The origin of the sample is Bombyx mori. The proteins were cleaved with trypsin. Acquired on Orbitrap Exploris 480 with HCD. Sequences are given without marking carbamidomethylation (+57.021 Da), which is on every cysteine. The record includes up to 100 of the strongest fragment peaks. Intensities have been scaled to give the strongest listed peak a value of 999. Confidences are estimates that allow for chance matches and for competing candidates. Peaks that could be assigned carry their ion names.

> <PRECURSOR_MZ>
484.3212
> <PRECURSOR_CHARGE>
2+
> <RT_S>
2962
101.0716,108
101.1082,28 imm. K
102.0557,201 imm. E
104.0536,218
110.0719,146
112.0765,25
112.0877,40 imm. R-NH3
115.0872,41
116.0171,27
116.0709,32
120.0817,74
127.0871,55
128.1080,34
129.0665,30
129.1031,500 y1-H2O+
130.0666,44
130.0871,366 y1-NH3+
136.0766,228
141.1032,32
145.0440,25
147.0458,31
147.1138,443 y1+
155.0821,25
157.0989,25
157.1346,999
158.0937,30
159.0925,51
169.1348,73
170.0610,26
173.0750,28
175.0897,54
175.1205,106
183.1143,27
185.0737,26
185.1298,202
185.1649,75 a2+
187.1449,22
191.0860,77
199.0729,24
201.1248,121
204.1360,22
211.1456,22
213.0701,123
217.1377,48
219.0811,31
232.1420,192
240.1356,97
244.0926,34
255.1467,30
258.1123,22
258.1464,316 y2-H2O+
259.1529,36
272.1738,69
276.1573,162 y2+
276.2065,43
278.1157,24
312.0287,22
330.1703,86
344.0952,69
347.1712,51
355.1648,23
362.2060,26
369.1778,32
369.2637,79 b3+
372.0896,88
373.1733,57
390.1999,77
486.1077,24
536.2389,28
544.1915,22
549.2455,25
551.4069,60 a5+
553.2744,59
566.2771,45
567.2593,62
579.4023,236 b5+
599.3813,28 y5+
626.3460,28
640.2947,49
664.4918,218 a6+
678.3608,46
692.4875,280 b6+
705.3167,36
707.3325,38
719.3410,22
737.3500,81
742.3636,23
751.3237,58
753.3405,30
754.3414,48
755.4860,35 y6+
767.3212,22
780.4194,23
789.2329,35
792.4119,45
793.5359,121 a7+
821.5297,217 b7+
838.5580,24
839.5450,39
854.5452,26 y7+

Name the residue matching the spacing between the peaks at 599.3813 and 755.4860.
The separation is 156.1047, consistent with arginine (R) at residue mass 156.1011.

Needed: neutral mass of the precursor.
The calculation (m/z − 1.00728) × 2 returns 966.628 Da.

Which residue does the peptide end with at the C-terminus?
Lysine, i.e. K.

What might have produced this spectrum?
LVRPLIEK
How sure: 0.99

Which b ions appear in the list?
b3, b5, b6 and b7.

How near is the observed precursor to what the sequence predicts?
The theoretical value, m/z 484.3186, yields a relative error of +5.4 ppm.